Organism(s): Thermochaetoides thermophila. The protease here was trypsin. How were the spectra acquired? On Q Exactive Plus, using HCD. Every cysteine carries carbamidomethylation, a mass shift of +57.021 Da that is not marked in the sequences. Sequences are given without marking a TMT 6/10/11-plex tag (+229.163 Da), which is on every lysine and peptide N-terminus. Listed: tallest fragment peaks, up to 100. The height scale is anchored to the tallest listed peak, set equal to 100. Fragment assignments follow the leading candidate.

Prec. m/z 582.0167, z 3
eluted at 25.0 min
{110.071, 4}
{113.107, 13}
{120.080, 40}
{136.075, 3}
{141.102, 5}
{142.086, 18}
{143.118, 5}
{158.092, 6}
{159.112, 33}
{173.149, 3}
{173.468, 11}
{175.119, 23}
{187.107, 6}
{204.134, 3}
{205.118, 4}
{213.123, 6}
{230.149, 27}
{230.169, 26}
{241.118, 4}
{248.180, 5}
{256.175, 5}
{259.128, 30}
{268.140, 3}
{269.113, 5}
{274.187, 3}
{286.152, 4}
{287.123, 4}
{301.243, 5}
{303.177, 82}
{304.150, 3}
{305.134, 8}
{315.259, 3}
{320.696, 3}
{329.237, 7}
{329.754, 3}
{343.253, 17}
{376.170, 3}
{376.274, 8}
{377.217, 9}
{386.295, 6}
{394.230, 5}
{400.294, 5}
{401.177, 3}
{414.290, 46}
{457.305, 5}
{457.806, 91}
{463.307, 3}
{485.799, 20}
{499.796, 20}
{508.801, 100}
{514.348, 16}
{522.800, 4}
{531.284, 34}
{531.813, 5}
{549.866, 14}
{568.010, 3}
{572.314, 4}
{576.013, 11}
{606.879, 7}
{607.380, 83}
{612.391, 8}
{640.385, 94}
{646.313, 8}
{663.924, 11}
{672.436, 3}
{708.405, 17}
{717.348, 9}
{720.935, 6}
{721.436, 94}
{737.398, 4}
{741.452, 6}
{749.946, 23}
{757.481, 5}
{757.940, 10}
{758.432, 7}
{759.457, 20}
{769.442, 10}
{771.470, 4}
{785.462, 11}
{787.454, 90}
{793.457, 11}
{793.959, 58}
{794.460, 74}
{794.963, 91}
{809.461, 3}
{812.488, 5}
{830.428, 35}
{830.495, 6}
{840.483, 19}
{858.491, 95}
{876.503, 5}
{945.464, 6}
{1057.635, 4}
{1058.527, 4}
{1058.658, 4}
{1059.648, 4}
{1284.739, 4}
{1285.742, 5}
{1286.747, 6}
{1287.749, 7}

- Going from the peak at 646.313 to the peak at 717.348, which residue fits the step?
  The two peaks differ by 71.035; this matches alanine (A), residue mass 71.037.

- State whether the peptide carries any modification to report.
  Negative.

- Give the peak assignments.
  {"175.119": "y(1)", "303.177": "y(3)", "531.284": "y(5)", "646.313": "y(6)", "717.348": "y(7)", "830.428": "y(8)", "945.464": "y(9)", "708.405": "y(11)^2+", "329.237": "b(1)", "400.294": "b(3)^2+", "457.806": "b(4)^2+", "514.348": "b(5)^2+", "549.866": "b(6)^2+", "607.380": "b(7)^2+", "663.924": "b(8)^2+", "721.436": "b(9)^2+", "749.946": "b(10)^2+", "785.462": "b(11)^2+", "158.092": "y(1)-NH3", "286.152": "y(3)-NH3", "401.177": "y(4)-NH3", "301.243": "a(1)", "576.013": "p-H2O^3+", "230.169": "tag ion"}

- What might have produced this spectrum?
  VKLDLADLDGAR
Confidence in the match: 99%
Lower-ranked matches: -

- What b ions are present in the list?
  b1, b3, b4, b5, b6, b7, b8, b9, b10 and b11.

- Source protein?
  26S proteasome regulatory subunit rpn9-like protein (CTHT_0048730, G0SB34, Chaetomium thermophilum), residues 122 to 133.